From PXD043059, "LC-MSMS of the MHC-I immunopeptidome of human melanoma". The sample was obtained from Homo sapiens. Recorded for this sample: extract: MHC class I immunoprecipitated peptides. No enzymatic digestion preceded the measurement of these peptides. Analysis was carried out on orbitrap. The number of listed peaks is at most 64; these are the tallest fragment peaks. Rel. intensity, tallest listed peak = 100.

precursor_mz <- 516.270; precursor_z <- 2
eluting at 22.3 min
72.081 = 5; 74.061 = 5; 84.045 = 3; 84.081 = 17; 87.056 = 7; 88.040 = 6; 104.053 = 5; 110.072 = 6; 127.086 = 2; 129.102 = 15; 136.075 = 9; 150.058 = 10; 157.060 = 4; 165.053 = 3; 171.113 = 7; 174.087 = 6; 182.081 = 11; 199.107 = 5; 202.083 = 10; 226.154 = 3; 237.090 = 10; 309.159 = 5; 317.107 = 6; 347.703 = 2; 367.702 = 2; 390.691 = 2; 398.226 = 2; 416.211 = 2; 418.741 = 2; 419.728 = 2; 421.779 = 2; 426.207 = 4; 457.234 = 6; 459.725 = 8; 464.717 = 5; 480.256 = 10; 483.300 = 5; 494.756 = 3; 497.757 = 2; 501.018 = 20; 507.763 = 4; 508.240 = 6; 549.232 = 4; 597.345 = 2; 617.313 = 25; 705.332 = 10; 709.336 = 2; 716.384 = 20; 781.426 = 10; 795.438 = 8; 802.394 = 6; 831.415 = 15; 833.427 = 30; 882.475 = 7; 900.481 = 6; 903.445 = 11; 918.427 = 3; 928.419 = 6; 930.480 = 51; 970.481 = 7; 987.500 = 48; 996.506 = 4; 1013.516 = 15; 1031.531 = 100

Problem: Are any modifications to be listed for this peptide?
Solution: Nope.

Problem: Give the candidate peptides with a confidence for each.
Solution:
1) TPSPRQKSM: 90%

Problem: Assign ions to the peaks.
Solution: 74.061 -> a1; 84.045 -> imm Q-NH3; 84.081 -> imm K-NH3; 104.053 -> imm M; 150.058 -> y1; 171.113 -> a2; 199.107 -> b2; 237.090 -> y2; 398.226 -> b7(2+); 457.234 -> y8-NH3(2+); 597.345 -> internal PRQKS; 795.438 -> b7; 833.427 -> y7; 882.475 -> b8; 930.480 -> y8; 1031.531 -> precursor

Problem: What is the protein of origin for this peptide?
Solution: RANBP2-like and GRIP domain-containing protein 5/6 (RGPD5, Q99666), residues 19 to 27 (not unique: other genes encoding it, 2).

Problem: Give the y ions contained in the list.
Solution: y1, y2, y7 and y8.